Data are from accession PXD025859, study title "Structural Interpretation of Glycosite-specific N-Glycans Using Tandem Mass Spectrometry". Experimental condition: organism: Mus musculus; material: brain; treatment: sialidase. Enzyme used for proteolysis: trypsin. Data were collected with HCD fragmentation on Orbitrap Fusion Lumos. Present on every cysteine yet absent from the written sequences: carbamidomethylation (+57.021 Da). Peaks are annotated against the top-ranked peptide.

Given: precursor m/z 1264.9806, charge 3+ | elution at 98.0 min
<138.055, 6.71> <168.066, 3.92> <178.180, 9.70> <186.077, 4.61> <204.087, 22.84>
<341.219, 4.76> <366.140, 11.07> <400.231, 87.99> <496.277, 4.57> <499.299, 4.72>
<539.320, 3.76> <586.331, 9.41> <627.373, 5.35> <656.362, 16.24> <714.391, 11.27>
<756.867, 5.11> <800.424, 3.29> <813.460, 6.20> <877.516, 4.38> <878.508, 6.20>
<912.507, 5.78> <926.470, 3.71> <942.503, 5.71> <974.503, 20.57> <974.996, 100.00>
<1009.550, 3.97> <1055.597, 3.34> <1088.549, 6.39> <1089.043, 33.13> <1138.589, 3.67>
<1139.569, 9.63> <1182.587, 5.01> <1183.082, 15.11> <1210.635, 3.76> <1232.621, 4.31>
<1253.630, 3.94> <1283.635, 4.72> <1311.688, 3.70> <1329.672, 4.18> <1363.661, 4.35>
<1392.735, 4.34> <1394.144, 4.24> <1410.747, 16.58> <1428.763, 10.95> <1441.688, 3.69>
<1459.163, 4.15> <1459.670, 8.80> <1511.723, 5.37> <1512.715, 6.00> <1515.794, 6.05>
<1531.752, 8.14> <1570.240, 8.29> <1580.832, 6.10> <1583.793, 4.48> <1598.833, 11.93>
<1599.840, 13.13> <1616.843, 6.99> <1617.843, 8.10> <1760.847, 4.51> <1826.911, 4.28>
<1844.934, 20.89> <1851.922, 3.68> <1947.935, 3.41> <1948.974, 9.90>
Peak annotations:
y4	400.231
y5	499.299
y6	586.331
y7	714.391
y8	813.460
y9	942.503
y10	1055.597
y17	1851.922
y17^2	926.470
y18	1948.974
y18^2	974.996
y20^2	1089.043
y21^2	1139.569
y22^2	1183.082
y23^2	1232.621
b6	627.373
b9	912.507
b14	1428.763
b15	1515.794
b16	1616.843
b18	1844.934
b5-18	496.277
b12-18	1210.635
b13-18	1311.688
b14-18	1410.747
b16-18	1598.833
b18-18	1826.911
b16-18 M+1	1599.840
b16 M+1	1617.843
Candidates: {"EALSIIGDINTTTVSTPMPPPVDDSWLQ(+0.98)VQSVPAGR": "90%"}
Mods: deamidation on Q28
Chemical formula: C166H266N42O57S
Monoisotopic mass: 3791.8928 Da
Precursor mass error: +7.2 ppm
Measured neutral mass: 3791.920 Da
Residues the ladder does not order: E1-I6, G7-I9, N10-T13, P17-M18, P20-W26, P33-R36